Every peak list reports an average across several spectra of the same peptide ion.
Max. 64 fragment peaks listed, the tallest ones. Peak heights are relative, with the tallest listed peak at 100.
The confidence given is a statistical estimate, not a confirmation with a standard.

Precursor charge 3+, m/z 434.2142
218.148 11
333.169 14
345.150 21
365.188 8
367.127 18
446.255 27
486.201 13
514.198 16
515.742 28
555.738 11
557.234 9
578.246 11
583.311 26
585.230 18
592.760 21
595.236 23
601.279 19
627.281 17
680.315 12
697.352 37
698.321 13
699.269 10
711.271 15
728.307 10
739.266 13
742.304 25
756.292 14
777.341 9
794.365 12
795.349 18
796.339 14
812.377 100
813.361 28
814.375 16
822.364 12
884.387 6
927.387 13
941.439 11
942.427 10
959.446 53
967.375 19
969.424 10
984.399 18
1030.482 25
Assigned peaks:
| m/z | ion |
|---|---|
| 218.15 | y2 |
| 333.17 | y3 |
| 446.26 | y4 |
| 583.31 | y5 |
| 697.35 | y6 |
| 812.38 | y7 |
| 959.45 | y8 |
| 1030.48 | y9 |
| 515.74 | y9++ |
| 601.28 | y11++ |
| 794.37 | y7-H2O |
| 795.35 | y7-NH3 |
| 941.44 | y8-H2O |
| 942.43 | y8-NH3 |
| 592.76 | y11-NH3++ |
| 365.19 | int. NHI |
| 367.13 | int. DNH |
| 514.20 | int. FDNH |
| 796.34 | y7-NH3 13C |
Peptide call: VGNAFDNHIDAK
Estimated probability: 99%
Next best: none close
Modifications: none
Formula: C56H85N17O19
Calculated mass: 1299.6208 Da
Bond coverage: 9 of 11

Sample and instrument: The sample analysed here came from Zea mays. Dissociation method: CID.